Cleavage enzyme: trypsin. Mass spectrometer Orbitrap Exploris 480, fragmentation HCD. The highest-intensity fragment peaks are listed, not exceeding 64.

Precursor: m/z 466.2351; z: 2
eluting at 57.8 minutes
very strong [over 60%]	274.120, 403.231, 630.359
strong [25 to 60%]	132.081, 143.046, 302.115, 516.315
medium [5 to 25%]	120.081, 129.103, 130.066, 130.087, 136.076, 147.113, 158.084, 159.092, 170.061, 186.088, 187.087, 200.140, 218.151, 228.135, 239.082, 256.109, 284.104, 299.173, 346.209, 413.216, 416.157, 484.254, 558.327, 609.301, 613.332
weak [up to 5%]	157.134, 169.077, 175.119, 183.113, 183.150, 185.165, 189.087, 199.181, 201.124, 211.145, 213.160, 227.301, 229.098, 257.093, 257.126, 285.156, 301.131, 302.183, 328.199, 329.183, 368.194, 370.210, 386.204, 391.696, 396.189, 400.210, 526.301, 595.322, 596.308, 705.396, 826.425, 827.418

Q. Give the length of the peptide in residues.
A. It contains 8 residues.

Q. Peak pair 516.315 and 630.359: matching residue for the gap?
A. Gap 114.044: asparagine (N), residue mass 114.043.

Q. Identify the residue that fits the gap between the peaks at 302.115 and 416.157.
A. The gap amounts to 114.042; the matching residue is asparagine (N) at residue mass 114.043.

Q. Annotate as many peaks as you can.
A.
  147.113 y1 +K
  218.151 y2 +A
  346.209 y3 +Q
  403.231 y4 +G
  516.315 y5 +I
  630.359 y6 +N
  302.115 b2 +DW
  416.157 b3 +N
  129.103 y1-H2O
  130.087 y1-NH3
  200.140 y2-H2O
  201.124 y2-NH3
  328.199 y3-H2O
  329.183 y3-NH3
  386.204 y4-NH3
  613.332 y6-NH3
  400.210 y7-NH3(2+)
  284.104 b2-H2O
  274.120 a2
  186.088 internal GQ
  228.135 internal NI
  257.126 internal GQA
  285.156 internal NIG
  299.173 internal IGQ
  301.131 internal WN
  370.210 internal IGQA
  413.216 internal NIGQ
  159.092 W immonium

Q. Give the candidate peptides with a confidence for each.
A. DWNIGQAK
Match confidence: 99%
Other possibilities: none close

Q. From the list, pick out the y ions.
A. y1, y2, y3, y4, y5 and y6.

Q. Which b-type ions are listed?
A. b2 and b3.

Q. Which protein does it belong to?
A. Ubiquitin-activating enzyme E1 1 (UBA1, P93028), residues 545 to 552; it is shared, with other genes numbering 5.